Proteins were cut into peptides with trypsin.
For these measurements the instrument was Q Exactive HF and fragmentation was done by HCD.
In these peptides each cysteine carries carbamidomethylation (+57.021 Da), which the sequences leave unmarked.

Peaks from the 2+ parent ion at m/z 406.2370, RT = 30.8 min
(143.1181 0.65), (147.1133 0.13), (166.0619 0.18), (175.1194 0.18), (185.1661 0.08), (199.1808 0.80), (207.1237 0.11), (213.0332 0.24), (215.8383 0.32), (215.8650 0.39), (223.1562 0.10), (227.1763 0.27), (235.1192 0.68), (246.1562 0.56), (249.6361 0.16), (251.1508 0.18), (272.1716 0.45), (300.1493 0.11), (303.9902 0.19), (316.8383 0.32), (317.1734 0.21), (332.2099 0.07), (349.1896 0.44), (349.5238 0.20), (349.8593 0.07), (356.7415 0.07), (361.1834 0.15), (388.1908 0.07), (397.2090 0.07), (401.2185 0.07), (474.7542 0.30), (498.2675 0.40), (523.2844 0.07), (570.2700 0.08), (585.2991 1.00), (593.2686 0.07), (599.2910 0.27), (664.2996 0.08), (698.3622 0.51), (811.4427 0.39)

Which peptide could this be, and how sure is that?
LLSPEPR
Chance of being right: 99%

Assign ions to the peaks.
175.1194 (y1), 199.1808 (a2), 227.1763 (b2), 249.6361 (y4++), 272.1716 (y2), 401.2185 (y3), 498.2675 (y4), 585.2991 (y5)
Probably mixed in: GIPHLVTHDAR, 3+, precursor 405.89. Ions: 246.1562 (y2), 361.1834 (y3), 599.2910 (y5), 698.3622 (y6), 811.4427 (y7)